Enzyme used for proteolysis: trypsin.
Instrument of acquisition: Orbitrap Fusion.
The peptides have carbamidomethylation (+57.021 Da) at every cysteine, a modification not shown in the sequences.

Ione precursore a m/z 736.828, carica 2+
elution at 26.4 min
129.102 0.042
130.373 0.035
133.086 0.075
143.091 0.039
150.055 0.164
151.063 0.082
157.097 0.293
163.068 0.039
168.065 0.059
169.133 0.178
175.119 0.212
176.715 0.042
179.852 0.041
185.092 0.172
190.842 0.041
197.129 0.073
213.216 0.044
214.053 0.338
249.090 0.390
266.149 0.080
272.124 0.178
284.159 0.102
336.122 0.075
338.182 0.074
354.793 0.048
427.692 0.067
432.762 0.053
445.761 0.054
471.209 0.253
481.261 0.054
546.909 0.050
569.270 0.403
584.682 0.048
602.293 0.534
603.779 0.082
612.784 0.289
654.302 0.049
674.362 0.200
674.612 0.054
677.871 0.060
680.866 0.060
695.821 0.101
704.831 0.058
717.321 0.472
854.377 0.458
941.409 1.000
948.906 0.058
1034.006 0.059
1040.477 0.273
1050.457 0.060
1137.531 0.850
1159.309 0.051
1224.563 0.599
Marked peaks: internal-PV-28 (169.13) | y1 (175.12) | b2-64 (185.09) | internal-PV (197.13) | b2 (249.09) | internal-SPV-18 (266.15) | b3-64 (272.12) | internal-SPV (284.16) | b3 (336.12) | y2 (338.18) | y6^2 (427.69) | y7^2 (471.21) | y9^2 (569.27) | y4 (602.29) | y10-18^2 (603.78) | y10^2 (612.78) | prec-64^2 (704.83) | y5 (717.32) | y6 (854.38) | y7 (941.41) | y8 (1040.48) | y9 (1137.53) | y10 (1224.56)
Top hit: TM[+15.9949]SPVSHDTYYR
Confidence: 99%
Not ruled out: none found
Chemical formula: C63H93N17O22S; Calculated monoisotopic mass: 1471.6402 Da; Share of listed intensity explained: 74%; Bonds covered: 9 of 11; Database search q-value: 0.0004; Precursor neutral mass: 1471.641 Da